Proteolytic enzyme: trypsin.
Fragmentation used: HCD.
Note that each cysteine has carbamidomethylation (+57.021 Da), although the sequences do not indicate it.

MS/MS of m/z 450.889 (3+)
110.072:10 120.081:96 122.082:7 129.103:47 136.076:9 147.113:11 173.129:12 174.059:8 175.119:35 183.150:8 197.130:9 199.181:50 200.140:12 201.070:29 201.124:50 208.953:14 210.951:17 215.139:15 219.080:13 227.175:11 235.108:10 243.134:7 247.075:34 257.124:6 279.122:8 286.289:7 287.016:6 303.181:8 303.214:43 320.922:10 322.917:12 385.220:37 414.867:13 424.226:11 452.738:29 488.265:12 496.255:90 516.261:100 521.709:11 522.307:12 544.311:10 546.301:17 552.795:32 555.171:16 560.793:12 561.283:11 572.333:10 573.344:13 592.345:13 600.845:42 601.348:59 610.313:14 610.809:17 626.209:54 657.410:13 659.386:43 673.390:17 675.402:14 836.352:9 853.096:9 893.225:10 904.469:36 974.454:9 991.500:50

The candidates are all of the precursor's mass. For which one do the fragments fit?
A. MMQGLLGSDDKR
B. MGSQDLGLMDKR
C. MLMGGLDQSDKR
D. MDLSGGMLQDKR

Selected: D, MDLSGGMLQDKR. Matched b and y ions by option: 3 for A, 3 for B, 3 for C and 12 for D.

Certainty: secure
Assignments: y(1) at 175.12, a(2) at 219.08, b(2) at 247.08, y(2) at 303.21, y(7)²⁺ at 424.23, y(8)²⁺ at 452.74, y(9)²⁺ at 496.26, y(4) at 546.30, y(10)²⁺ at 552.80, y(11)²⁺ at 610.31, y(5) at 659.39, y(8) at 904.47, y(9) at 991.50